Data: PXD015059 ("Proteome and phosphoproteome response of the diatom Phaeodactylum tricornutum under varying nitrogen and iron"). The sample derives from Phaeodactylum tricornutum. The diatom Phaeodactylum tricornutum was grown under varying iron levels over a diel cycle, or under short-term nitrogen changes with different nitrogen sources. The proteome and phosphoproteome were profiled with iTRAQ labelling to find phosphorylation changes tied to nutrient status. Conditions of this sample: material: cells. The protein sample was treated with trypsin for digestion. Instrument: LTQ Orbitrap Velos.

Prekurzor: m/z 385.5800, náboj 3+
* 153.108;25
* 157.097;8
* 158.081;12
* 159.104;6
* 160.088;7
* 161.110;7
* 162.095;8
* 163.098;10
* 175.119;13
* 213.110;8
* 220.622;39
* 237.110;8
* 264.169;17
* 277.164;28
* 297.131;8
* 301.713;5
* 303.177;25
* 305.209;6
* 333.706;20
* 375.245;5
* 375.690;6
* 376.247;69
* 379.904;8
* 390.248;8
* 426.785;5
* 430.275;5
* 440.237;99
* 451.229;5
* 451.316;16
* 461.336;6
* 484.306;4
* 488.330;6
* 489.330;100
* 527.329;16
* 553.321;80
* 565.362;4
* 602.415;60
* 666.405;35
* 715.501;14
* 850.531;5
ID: (itraq8)-ALLLHQR
Certainty: 0.99
Mods: an iTRAQ 8-plex tag on the N-terminus | Chemical formula: C45[13C]7H91N16[15N]O12 | Theoretical neutral mass: 1153.7238 Da | Bond coverage: 6 of 6 | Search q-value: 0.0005 | Protein match: ABC transmembrane type-1 domain-containing protein (PTTT1_LOCUS43896, A0A8J9SUJ2) | Protein's organism: Phaeodactylum tricornutum | Order taken from the database: none
Explained peaks: {"y1+": 175.119, "y2+": 303.177, "y3+": 440.237, "y3++": 220.622, "y4+": 553.321, "y4++": 277.164, "y5+": 666.405, "y5++": 333.706, "y6++": 390.248, "b1+": 376.247, "b2+": 489.330, "b3+": 602.415, "b4+": 715.501, "b5++": 426.785, "a2+": 461.336, "p-NH3+++": 379.904}